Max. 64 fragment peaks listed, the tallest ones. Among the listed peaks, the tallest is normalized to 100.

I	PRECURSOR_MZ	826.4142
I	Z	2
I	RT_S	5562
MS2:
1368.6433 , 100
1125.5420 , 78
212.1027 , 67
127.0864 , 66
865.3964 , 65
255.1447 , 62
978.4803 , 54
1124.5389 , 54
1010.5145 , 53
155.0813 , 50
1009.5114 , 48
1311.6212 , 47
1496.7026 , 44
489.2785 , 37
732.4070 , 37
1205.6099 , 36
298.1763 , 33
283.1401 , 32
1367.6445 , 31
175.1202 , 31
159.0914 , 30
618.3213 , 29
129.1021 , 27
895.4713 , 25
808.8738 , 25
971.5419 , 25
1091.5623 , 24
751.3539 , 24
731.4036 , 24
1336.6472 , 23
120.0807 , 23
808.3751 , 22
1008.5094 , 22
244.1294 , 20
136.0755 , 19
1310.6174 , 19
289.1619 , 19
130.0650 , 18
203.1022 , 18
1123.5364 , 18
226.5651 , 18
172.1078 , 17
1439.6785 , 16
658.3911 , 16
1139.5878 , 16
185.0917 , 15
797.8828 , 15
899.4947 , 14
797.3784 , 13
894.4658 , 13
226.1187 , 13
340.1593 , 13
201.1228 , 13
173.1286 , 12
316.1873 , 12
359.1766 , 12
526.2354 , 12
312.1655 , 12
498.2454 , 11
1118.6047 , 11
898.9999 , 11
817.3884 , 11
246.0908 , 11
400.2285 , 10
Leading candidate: TTIMNLINGMYRPQ [0.99]
Modified residues: none
Molecular formula: C71H118N20O21S2
Calculated mass: 1650.8222 Da
Precursor mass error: -5.0 ppm
Bonds covered: 9 of 13
Observed mass: 1650.814 Da
Cleavage: one end was not made by the enzyme
Assignments: 244.13 = y2; 400.23 = y3; 751.35 = y6; 865.40 = y7; 978.48 = y8; 1091.56 = y9; 1205.61 = y10; 1336.65 = y11; 203.10 = b2; 316.19 = b3; 226.12 = y2-H2O; 185.09 = b2-H2O; 298.18 = b3-H2O; 136.08 = imm Y

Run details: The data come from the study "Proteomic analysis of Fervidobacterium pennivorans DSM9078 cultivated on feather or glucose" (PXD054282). In terms of species, the sample is from Fervidobacterium pennivorans DSM 9078. Conditions of this sample: strain: DSM 9078; genome: CP003260. Digested with trypsin. Spectrometer: Orbitrap Exploris 480.